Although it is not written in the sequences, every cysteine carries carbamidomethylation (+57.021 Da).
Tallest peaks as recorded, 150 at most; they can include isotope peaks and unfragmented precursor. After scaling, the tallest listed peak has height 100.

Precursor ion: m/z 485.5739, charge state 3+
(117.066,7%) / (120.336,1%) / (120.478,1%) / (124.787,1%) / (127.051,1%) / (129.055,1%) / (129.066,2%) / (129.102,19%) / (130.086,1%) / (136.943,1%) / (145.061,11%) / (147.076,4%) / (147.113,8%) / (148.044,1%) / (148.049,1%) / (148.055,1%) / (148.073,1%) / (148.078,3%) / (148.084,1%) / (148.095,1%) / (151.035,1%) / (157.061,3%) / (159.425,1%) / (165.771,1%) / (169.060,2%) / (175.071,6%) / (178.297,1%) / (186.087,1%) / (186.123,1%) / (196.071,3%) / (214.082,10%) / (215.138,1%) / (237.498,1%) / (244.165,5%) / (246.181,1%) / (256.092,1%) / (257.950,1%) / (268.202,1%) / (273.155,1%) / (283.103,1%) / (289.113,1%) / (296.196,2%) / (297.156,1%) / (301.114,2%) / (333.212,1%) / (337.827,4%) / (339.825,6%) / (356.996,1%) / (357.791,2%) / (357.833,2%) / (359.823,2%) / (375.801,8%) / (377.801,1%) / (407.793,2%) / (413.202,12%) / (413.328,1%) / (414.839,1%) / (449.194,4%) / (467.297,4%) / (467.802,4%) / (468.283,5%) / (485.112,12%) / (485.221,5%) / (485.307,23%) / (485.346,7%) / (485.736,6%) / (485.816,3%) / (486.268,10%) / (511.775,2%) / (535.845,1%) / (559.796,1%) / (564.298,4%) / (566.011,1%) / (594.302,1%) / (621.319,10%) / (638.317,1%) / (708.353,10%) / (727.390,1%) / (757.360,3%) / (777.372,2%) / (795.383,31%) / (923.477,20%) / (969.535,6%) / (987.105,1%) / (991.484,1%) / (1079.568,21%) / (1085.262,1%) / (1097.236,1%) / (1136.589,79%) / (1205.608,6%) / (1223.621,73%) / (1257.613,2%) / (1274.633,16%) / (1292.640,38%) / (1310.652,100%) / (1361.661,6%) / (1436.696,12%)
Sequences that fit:
#1 GSSSGGVKSSGGSSSVK (very high, 99%)
Mods: none; Monoisotopic mass: 1453.7009 Da; Precursor mass error: -0.7 ppm; Share of listed intensity explained: 69%; Protein match: Keratin, type II cytoskeletal 1 (KRT1, P04264); Position in protein: 617-633; Organism: Homo sapiens; Neutral mass: 1453.700 Da
Annotation:
117.07,a2
127.05,b2-H2O
129.10,y1-H2O
130.09,y1-NH3
145.06,b2
147.08,internal-SS-CO
147.11,y1
157.06,internal-SS-H2O
175.07,internal-SS
214.08,b3-H2O
246.18,y2
289.11,internal-SSGG
301.11,b4-H2O
333.21,y3
511.78,y11 2+
559.80,y13-H2O 2+
564.30,y6
621.32,y7
708.35,y8
777.37,y9-H2O
795.38,y9
923.48,y10
1079.57,y12
1136.59,y13
1205.61,y14-H2O
1223.62,y14
1292.64,y15-H2O
1310.65,y15

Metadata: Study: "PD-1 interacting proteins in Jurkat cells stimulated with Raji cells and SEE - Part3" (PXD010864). Sample species: Homo sapiens. Recorded for this sample: strain: Jurkat T cells with Raji B cells; material: cell lysate; extract: Strep-Tactin affinity purification of PD-1 complexes. The peptides result from digestion with trypsin. MS/MS acquired on Orbitrap Fusion Lumos. Where isotope peaks gave a fragment's charge, it was converted to its singly charged m/z.